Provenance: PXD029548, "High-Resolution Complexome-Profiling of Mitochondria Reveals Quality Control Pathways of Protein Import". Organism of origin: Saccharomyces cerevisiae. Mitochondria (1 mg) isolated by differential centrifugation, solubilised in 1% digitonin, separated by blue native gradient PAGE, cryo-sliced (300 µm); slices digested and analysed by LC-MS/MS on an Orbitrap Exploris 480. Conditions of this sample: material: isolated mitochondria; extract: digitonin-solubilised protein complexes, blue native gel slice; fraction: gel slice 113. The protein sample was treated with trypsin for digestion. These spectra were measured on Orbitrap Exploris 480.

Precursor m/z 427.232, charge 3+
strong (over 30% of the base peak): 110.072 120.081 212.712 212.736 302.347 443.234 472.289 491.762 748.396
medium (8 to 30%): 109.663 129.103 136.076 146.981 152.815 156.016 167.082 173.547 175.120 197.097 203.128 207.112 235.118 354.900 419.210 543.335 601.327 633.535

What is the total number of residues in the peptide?
11 residues long.

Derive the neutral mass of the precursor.
1278.674 Da, the result of (m/z minus 1.00728) times 3.

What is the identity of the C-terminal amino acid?
Arginine (R).

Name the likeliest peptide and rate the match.
LPSPHFEPTVR (0.99)

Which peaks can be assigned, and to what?
Imm-H 110.07 | Imm-F 120.08 | y(1)+ 175.12 | int PH 235.12 | y(7)++ 443.23 | y(4)+ 472.29 | y(8)++ 491.76 | y(5)+ 601.33 | y(6)+ 748.40

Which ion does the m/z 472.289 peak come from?
The signal at m/z 472.289 corresponds to y(4)+, namely the last 4 residues (PTVR), charge 1+.